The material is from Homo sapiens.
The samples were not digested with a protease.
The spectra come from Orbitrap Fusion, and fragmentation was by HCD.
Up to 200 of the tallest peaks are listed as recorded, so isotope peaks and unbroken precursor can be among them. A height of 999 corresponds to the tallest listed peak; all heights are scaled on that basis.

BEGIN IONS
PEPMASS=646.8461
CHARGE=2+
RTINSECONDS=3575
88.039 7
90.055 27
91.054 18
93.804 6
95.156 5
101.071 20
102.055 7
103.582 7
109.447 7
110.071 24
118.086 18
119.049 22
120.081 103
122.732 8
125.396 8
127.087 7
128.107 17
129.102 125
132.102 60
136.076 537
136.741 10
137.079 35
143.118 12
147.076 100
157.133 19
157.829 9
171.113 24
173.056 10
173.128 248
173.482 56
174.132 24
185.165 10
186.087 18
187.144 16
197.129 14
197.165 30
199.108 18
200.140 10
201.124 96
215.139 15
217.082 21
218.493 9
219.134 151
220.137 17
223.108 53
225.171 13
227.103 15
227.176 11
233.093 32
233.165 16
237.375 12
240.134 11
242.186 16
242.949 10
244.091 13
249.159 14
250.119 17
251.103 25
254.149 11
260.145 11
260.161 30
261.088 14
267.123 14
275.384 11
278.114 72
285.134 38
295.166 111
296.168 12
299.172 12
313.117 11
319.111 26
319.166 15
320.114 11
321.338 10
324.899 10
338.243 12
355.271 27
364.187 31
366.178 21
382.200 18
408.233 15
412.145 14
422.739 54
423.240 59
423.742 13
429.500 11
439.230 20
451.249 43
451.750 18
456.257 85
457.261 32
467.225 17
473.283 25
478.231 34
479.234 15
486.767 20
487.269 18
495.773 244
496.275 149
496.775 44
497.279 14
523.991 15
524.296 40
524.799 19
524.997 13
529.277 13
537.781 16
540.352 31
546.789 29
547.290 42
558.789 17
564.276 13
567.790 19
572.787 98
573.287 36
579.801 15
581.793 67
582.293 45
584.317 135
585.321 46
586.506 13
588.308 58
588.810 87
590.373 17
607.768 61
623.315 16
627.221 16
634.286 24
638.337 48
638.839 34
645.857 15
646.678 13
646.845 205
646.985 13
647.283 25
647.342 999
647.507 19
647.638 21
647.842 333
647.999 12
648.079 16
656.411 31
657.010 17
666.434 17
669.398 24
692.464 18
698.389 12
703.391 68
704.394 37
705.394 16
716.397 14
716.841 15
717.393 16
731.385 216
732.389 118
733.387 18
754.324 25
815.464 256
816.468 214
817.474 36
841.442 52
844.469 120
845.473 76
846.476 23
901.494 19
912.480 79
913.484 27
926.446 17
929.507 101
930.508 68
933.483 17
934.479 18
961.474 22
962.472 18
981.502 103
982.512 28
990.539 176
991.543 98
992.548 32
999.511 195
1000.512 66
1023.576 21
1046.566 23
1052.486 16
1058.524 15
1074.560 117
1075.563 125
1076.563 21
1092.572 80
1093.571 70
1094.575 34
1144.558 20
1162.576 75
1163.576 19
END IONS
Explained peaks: imm Y at 136.076; y7+ at 815.464; a2+ at 173.128; y7+ M+1 at 816.468; precursor++ at 646.845; y2+ at 219.134; b9+ M+1 at 1075.563; b9+ at 1074.560; y8+ at 929.507; b2+ at 201.124; y9+ at 1092.572; y8-NH3+ at 912.480; y9+ M+1 at 1093.571; y8+ M+1 at 930.508; b10++ at 588.308; precursor-NH3++ at 638.337; y7+ M+2 at 817.474; imm Y M+1 at 137.079; y9+ M+2 at 1094.575; b4+ at 478.231; precursor-NH3++ M+1 at 638.839; b3+ at 364.187; y9++ at 546.789; y8-NH3+ M+1 at 913.484; a2+ M+1 at 174.132; a9+ at 1046.566; b8+ at 961.474; b9+ M+2 at 1076.563; y1+ at 118.086; a8+ M+1 at 934.479; b8+ M+1 at 962.472; a8+ at 933.483; y2+ M+1 at 220.137; b9++ at 537.781; b4+ M+1 at 479.234; y7++ at 408.233; internal PERTIT at 698.389; imm E at 102.055
Top candidate: SIYNPERTITV (prob. 99%)
Monoisotopic mass: 1291.6772 Da; Precursor mass error: +0.3 ppm; Share of listed intensity explained: 31%; Cleavages seen: 6 of 10; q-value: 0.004; Source protein: Insulin-like growth factor 2 mRNA-binding protein 2 (IGF2BP2, Q9Y6M1); Organism: Homo sapiens; Precursor neutral mass: 1291.678 Da
Probable co-eluting peptide: KILGQEGDASYL (2+, m/z 647.34): y1+ at 132.102; b2+ at 242.186; y2+ at 295.166; b3+ at 355.271; y3+ at 382.200; b5+ at 540.352; b6+ at 669.398; y7+ at 754.324; b8+ at 841.442; b10+ at 999.511; y10+ at 1052.486; b11+ at 1162.576